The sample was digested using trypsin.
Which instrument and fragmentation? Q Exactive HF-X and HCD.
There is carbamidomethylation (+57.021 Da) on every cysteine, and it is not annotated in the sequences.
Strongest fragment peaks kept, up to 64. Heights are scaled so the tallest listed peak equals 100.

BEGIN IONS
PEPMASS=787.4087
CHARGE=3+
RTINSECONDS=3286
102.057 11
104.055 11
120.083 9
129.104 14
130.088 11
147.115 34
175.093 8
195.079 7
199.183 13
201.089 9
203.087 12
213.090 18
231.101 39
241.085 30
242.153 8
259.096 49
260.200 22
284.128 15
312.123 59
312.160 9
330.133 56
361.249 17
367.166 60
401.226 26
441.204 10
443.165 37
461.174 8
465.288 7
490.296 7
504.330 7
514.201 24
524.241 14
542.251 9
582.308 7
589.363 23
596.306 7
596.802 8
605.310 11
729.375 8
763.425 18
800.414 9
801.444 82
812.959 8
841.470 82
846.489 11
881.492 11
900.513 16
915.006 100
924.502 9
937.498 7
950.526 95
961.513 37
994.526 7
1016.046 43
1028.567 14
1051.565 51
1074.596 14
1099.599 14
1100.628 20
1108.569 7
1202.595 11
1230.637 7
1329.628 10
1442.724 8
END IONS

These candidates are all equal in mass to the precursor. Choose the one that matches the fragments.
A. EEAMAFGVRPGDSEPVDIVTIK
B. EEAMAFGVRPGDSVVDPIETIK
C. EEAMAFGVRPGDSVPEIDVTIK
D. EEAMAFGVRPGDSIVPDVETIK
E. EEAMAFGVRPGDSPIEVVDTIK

Choose D, EEAMAFGVRPGDSIVPDVETIK. The counts of b and y ions that match are 14 for A, 15 for B, 14 for C, 19 for D and 14 for E.

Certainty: 99%
Fragment matches:
915.01: y(17)++
950.53: y(18)++
801.44: y(7)
841.47: y(16)++
312.12: b(3)-H2O
330.13: b(3)
1051.57: y(20)++
259.10: b(2)
1016.05: y(19)++
231.10: a(2)
443.17: b(4)-H2O
147.12: y(1)
241.09: b(2)-H2O
401.23: y(7)++
514.20: b(5)-H2O
589.36: y(5)
260.20: y(2)
1100.63: y(10)
763.43: y(14)++
213.09: internal PD
361.25: y(3)
900.51: y(8)
129.10: y(1)-H2O
203.09: internal AM
102.06: a(1)
130.09: y(1)-NH3
104.06: M immonium
441.20: internal PDVE
542.25: internal PDVET
120.08: F immonium
312.16: internal VPD
201.09: internal EA
812.96: y(15)++
461.17: b(4)
175.09: internal AM-CO
490.30: y(4)